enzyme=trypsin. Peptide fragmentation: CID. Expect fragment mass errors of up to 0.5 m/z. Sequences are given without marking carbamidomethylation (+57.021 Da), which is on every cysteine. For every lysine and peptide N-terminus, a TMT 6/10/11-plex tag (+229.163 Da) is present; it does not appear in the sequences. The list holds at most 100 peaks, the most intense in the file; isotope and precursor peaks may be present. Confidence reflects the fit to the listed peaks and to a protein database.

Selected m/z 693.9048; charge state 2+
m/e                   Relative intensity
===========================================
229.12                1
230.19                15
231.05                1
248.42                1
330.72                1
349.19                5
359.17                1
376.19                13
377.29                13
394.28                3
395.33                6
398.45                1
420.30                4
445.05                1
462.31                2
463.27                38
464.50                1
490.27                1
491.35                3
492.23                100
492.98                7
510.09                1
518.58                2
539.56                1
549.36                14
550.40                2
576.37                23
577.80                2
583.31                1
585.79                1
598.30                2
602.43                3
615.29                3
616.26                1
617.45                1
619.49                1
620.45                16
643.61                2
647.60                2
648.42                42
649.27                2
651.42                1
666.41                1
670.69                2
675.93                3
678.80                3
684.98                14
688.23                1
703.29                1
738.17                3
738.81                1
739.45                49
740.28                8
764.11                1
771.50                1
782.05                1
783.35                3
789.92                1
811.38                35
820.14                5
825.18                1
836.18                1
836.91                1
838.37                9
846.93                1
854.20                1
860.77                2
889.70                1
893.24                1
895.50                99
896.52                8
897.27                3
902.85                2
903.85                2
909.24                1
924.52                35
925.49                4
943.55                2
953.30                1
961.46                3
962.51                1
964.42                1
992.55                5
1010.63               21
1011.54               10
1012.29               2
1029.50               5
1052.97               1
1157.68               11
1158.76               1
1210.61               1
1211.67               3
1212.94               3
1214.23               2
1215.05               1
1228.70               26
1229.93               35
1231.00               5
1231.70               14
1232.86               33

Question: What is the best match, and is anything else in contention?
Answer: FDGVYISK - very high

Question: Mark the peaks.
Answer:
  349.19 a1
  376.19 y1
  463.27 y2
  492.23 b2
  549.36 b3
  550.40 b3 isotope
  576.37 y3
  648.42 b4
  649.27 b4 isotope
  684.98 p-H2O 2+
  739.45 y4
  740.28 y4 isotope
  783.35 a5
  811.38 b5
  838.37 y5
  895.50 y6
  924.52 b6
  925.49 b6 isotope
  992.55 y7-H2O
  1010.63 y7
  1011.54 b7

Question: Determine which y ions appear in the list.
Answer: y1, y2, y3, y4, y5, y6 and y7.

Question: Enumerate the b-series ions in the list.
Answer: b2, b3, b4, b5, b6 and b7.